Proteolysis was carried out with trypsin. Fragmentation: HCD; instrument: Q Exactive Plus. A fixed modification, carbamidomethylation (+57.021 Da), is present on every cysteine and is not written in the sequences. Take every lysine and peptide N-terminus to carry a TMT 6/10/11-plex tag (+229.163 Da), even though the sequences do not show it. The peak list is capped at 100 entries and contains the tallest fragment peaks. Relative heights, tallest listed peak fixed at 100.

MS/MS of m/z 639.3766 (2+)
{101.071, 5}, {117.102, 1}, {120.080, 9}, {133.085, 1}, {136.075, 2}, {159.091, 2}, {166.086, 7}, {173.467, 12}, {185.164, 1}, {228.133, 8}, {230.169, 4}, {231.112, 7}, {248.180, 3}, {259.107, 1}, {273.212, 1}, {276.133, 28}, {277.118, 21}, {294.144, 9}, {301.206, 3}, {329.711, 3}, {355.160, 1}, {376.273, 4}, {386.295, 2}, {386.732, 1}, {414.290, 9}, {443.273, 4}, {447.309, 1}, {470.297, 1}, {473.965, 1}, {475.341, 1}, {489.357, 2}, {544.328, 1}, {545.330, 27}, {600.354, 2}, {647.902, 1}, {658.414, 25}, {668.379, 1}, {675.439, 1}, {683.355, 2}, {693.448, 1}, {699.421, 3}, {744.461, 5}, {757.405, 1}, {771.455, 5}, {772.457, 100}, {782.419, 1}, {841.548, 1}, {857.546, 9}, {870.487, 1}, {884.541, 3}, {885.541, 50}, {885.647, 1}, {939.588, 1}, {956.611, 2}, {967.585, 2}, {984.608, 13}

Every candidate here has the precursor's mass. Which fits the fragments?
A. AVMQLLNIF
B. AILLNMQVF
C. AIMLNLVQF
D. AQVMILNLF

The answer is AIMLNLVQF, option C. Matched b and y ion counts: 4 for A, 4 for B, 9 for C and 4 for D.

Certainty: 99%
Fragment ions:
* 166.086 = y1+ +F
* 294.144 = y2+ +Q
* 301.206 = b1+ +A
* 414.290 = b2+ +I
* 545.330 = b3+ +M
* 658.414 = b4+ +L
* 772.457 = b5+ +N
* 885.541 = b6+ +L
* 984.608 = b7+ +V
* 276.133 = y2-H2O+
* 277.118 = y2-NH3+
* 967.585 = b7-NH3+
* 273.212 = a1+
* 386.295 = a2+
* 744.461 = a5+
* 857.546 = a6+
* 956.611 = a7+
* 228.133 = internal LN
* 101.071 = immonium Q
* 120.080 = immonium F
* 230.169 = cleaved tag